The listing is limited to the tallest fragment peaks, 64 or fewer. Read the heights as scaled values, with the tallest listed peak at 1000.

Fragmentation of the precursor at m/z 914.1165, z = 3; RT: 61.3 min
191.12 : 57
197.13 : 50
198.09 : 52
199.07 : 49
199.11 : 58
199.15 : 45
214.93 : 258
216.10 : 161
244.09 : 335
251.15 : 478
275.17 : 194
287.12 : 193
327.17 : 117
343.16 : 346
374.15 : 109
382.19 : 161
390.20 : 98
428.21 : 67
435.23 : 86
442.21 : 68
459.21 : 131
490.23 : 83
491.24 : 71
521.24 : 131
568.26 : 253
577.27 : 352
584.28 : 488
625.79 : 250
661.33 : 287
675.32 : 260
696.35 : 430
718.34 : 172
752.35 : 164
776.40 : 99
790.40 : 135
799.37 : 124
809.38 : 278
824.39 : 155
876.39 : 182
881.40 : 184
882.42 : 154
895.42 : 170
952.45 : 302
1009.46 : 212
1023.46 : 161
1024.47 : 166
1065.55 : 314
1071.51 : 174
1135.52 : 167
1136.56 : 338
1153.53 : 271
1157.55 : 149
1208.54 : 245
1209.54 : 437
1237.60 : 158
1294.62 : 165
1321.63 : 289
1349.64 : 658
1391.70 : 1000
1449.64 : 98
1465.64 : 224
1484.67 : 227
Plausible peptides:
#1 LHMAQHYQSGPVPGTAIN[Ammonia-loss]GTLPLSHM: 0.70
Neutral mass: 2739.328 Da
Peak identities:
287.12 y2
374.15 y3
584.28 y5
952.45 y9
1065.55 y10
1136.56 y11
1237.60 y12
1294.62 y13
1391.70 y14
696.35 y14^2
251.15 b2
382.19 b3
718.34 b6
881.40 b7
1009.46 b8
1153.53 b10
577.27 b10^2
625.79 b11^2
1349.64 b12
675.32 b12^2
752.35 b14^2
1071.51 y21-H2O^2
1135.52 b10-H2O
568.26 b10-H2O^2
197.13 internal PV
198.09 internal QS-H2O
216.10 internal QS
327.17 internal PGTA
435.23 internal PLSH

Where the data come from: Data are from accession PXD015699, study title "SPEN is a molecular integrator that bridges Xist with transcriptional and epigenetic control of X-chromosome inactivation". The sample analysed here came from Mus musculus. Proteins were cut into peptides with trypsin. Mass spectrometer Q Exactive HF-X, fragmentation HCD.